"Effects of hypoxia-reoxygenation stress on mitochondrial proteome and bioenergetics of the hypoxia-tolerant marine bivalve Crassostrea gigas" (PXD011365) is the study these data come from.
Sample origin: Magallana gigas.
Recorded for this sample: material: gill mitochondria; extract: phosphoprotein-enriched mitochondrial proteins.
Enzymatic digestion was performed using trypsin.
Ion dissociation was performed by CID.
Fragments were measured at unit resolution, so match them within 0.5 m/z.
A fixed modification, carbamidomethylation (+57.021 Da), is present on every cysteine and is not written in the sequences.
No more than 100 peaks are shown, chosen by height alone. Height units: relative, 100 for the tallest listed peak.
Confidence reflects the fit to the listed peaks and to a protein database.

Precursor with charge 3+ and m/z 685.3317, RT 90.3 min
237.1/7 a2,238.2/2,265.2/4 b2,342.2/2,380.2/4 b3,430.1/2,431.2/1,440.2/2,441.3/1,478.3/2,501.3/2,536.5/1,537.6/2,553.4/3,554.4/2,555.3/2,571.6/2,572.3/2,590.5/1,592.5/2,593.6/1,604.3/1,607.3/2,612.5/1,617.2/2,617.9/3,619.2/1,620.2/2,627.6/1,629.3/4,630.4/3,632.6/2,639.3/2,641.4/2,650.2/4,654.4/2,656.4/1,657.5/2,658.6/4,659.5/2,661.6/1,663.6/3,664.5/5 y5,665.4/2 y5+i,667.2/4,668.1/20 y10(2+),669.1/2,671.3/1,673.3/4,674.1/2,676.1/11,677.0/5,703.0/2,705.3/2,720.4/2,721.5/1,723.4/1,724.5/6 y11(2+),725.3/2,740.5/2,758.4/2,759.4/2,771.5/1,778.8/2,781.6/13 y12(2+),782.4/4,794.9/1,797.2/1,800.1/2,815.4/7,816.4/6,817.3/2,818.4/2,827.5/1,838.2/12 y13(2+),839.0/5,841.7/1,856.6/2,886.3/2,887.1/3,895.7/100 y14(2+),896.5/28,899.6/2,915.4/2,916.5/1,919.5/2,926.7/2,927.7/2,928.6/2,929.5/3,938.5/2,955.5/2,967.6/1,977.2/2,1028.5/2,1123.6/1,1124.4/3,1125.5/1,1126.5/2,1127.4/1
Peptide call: TYDLNITYDKYYQTPR [0.99]
Chemical formula: C94H136N22O30
Theoretical neutral mass: 2052.9793 Da
Intensity explained: 43%
Bond coverage: 6 of 15
Observed mass: 2052.973 Da
Residues whose order the peaks leave open: T1-Y2, T7-Y11, Y12-R16